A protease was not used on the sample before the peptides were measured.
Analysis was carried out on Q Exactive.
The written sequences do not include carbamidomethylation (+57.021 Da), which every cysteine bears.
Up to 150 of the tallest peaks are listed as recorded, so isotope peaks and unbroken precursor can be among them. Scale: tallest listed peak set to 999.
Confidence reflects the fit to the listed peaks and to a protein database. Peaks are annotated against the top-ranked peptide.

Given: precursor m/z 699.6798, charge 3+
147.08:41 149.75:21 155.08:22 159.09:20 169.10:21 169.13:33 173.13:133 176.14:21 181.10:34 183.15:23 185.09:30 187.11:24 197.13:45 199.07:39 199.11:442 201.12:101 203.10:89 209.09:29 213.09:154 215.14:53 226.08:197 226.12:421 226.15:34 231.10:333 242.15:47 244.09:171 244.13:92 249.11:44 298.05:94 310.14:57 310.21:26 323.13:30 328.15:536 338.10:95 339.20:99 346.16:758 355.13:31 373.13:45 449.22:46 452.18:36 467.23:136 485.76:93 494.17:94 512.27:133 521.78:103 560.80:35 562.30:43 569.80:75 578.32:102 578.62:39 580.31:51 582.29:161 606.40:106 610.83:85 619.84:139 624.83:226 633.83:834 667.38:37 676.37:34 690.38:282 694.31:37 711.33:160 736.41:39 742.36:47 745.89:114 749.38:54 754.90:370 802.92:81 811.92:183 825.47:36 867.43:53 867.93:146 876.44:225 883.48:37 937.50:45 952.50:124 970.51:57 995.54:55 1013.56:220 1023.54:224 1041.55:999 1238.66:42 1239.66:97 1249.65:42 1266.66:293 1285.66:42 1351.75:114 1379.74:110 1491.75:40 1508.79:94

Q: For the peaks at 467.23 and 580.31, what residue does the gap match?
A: Taking the difference yields 113.08, in agreement with leucine or isoleucine (L/I), residue mass 113.08.

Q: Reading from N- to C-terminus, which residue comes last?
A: Threonine, T.

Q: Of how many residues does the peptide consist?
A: It has 18 residues.

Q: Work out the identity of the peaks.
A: 169.10 [int. AP], 173.13 [int. SL-CO], 199.07 [b2-H2O], 201.12 [int. SL], 226.08 [int. EN-H2O], 226.12 [int. PQ], 231.10 [y2-H2O], 242.15 [int. QI], 244.09 [int. EN], 249.11 [y2], 328.15 [y3-H2O], 339.20 [int. PQI], 346.16 [y3], 355.13 [int. ENE-H2O], 373.13 [int. ENE], 449.22 [b4-H2O], 467.23 [b4], 485.76 [b8++], 512.27 [b9-H2O++], 560.80 [b10-H2O++], 562.30 [b5-H2O], 569.80 [b10++], 580.31 [b5], 582.29 [int. PQIEN], 624.83 [b11-H2O++], 633.83 [b11++], 690.38 [b12++], 711.33 [int. PQIENE], 736.41 [b6], 745.89 [b13-H2O++], 754.90 [b13++], 802.92 [b14-H2O++], 811.92 [b14++], 867.43 [b15-H2O++], 867.93 [b15-NH3++], 876.44 [b15++], 883.48 [b7], 952.50 [b8-H2O], 970.51 [b8], 1013.56 [a9], 1023.54 [b9-H2O], 1041.55 [b9], 1238.66 [a11], 1266.66 [b11], 1351.75 [a12], 1379.74 [b12], 1491.75 [b13-NH3], 1508.79 [b13]

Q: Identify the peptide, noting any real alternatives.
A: ESLHLRFSAPQIENEPET [0.99]